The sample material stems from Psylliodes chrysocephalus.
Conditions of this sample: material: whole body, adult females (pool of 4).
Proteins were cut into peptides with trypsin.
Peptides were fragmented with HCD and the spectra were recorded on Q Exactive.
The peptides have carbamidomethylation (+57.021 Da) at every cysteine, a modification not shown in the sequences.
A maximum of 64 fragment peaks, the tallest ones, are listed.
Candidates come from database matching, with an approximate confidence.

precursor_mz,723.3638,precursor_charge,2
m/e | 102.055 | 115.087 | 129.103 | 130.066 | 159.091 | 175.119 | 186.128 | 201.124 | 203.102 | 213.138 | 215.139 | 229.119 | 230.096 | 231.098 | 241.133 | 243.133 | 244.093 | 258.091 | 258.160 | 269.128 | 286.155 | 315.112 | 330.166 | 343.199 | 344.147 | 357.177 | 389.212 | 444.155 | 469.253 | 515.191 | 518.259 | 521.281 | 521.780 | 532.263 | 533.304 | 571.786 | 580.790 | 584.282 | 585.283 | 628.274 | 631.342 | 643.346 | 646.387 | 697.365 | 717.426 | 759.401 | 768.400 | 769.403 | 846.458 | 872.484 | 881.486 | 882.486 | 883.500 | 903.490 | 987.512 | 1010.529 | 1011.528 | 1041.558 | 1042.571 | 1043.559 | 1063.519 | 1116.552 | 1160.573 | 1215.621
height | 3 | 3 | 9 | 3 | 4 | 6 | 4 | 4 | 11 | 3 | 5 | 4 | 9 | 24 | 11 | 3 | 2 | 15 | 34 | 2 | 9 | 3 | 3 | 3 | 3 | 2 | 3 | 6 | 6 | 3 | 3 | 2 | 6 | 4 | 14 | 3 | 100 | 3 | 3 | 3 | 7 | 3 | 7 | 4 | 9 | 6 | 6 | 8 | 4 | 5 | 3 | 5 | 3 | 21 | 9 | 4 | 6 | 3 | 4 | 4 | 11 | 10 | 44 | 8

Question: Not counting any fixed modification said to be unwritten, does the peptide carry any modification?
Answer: No.

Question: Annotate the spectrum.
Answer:
y1 +R: 175.119
y5: 533.304
y6 +I: 646.387
y7 +A: 717.426
y9 +GE: 903.490
y10 +C: 1063.519
y10++: 532.263
y11 +P: 1160.573
y11++: 580.790
b2 +WV: 286.155
y11-H2O++: 571.786
a2: 258.160
internal SL: 201.124
internal PC-CO: 230.096
internal PC: 258.091
internal PCG: 315.112
internal AIGT: 343.199
internal PCGE: 444.155
internal PCGEA: 515.191
internal PCGEAI: 628.274
immonium E: 102.055
immonium W: 159.091

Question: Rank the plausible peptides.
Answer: WVPCGEAIGTSLR
Match confidence: 99%
Other contenders: none found
Apparently also in the isolation window: KKLEADINELEIALDHANK [z=3] - y4 469.253, y5 584.282, y6 697.365, y7 768.400, y8 881.486, y9 1010.529, b9 1041.558